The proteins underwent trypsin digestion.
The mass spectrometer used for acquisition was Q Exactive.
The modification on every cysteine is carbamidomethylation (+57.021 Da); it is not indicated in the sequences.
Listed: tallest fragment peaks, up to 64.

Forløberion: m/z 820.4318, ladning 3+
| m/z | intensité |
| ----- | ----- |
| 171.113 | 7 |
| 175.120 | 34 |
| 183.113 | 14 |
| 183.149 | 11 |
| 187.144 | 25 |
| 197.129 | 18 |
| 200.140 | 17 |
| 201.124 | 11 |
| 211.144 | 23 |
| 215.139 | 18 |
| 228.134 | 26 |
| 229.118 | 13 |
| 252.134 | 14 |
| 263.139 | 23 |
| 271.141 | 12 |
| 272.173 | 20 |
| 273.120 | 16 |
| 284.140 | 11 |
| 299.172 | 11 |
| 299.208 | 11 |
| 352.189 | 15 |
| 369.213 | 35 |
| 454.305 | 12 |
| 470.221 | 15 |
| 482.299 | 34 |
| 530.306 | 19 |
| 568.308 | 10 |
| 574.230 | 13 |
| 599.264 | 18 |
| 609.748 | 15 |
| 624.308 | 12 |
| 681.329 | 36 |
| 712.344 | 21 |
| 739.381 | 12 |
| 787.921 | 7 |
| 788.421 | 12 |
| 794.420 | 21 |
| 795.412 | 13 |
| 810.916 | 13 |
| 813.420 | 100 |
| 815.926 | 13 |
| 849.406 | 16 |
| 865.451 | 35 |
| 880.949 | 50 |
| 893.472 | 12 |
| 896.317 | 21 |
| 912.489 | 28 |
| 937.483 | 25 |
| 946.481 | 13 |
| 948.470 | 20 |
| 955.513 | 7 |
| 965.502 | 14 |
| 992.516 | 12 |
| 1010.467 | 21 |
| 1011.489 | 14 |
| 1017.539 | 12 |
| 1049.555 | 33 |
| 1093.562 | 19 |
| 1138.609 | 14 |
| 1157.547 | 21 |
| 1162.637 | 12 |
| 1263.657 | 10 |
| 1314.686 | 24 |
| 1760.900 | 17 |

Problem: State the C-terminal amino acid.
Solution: Residue: arginine (R).

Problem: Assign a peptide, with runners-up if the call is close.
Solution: {"LTTGNVLPWWEIHVPADQQVR": "99%"}

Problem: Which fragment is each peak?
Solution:
175.120 y1
187.144 a2
197.129 b2-H2O
215.139 b2
271.141 GNV internal
273.120 TGN internal
470.221 b5-NH3
530.306 y4
568.308 b6-H2O
599.264 PWWE internal
712.344 PWWEI internal
739.381 y12²⁺
795.412 y7-H2O
813.420 y7
849.406 PWWEIH internal
880.949 y14²⁺
912.489 y8
937.483 y15²⁺
965.502 b17²⁺
1049.555 y9
1093.562 b19²⁺
1162.637 y10
1760.900 y14